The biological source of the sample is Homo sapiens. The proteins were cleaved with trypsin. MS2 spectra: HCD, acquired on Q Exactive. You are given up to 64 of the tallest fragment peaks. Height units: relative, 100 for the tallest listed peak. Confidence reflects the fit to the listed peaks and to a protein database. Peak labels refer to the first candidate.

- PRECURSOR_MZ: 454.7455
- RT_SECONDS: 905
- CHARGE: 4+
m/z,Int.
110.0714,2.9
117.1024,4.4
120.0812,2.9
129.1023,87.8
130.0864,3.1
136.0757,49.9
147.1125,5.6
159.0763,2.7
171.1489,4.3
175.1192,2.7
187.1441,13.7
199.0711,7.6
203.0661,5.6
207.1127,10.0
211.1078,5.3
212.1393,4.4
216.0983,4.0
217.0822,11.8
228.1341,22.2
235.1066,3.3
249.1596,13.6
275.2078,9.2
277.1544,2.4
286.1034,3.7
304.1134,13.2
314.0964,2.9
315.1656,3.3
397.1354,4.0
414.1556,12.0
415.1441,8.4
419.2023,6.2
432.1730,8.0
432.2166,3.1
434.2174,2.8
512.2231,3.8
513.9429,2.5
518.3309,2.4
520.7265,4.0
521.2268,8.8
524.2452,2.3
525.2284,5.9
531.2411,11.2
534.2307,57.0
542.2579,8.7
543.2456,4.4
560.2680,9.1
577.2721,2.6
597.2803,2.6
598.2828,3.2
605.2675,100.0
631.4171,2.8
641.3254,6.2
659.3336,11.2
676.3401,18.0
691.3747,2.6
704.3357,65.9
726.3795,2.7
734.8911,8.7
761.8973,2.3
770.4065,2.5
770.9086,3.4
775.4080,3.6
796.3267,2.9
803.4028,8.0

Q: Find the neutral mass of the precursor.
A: Result 1814.953 Da; calc: (m/z − 1.00728) × 4.

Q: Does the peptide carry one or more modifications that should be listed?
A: The answer is no.

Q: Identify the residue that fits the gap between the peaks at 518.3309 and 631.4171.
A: gap=113.0862; residue=leucine or isoleucine (L/I); residue mass=113.0841

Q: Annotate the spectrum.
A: 147.1125 = y1 +K | 275.2078 = y2 +K | 518.3309 = y4 +KD | 631.4171 = y5 +L | 691.3747 = y11²⁺ | 734.8911 = y12²⁺ +S | 770.4065 = y13²⁺ +A | 513.9429 = y13³⁺ | 277.1544 = b2 +LY | 129.1023 = y1-H2O | 130.0864 = y1-NH3 | 726.3795 = y12-NH3²⁺ | 761.8973 = y13-NH3²⁺ | 249.1596 = a2 | 110.0714 = imm(H) | 136.0757 = imm(Y) | 770.9086 = y13²⁺+i

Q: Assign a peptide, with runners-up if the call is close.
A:
- LYASENHQEILKDKK, 0.99

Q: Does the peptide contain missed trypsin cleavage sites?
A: 2 altogether: after K12 and K14.

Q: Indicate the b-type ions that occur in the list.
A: b2.